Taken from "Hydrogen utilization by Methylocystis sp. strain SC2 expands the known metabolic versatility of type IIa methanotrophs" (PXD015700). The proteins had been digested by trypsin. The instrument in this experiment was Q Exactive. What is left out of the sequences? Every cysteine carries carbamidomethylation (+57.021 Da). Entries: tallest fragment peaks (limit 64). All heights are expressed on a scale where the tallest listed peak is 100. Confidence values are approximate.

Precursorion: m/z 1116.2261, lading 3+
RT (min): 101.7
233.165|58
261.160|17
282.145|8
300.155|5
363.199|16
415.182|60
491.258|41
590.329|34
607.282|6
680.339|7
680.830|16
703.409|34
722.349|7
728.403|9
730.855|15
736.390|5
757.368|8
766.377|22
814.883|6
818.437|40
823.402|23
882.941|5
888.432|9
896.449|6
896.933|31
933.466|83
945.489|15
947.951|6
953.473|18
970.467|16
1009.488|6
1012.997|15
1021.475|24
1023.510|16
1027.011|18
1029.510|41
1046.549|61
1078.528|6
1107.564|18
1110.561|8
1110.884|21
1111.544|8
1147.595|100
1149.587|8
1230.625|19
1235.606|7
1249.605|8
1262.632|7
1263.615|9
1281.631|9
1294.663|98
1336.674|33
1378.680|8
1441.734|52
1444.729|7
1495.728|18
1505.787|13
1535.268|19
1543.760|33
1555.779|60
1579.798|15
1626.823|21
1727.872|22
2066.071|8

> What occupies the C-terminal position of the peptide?
Residue: arginine (R).

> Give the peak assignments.
y3: 363.199
y5: 491.258
y6: 590.329
y7: 703.409
y8: 818.437
y9: 933.466
y10: 1046.549
y11: 1147.595
y12: 1294.663
y13: 1441.734
y14: 1555.779
y15: 1626.823
y16: 1727.872
y19: 2066.071
y22++: 1230.625
y24++: 1336.674
y26++: 1444.729
y28++: 1543.760
y29+++: 1078.528
b2: 261.160
b11: 1281.631
b12: 1378.680
b16++: 896.449
b17++: 953.473
b18++: 1027.011
y10-NH3: 1029.510
y28-NH3++: 1535.268
b11-H2O: 1263.615
b12-H2O++: 680.830
a2: 233.165
p-NH3+++: 1110.561
int PTT-H2O: 282.145
int PTT: 300.155
int PTTD: 415.182
int PDHKE: 607.282

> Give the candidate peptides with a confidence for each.
1) LFPTTDPDHKEPLQTANFFTIDDIVGASTR (0.99)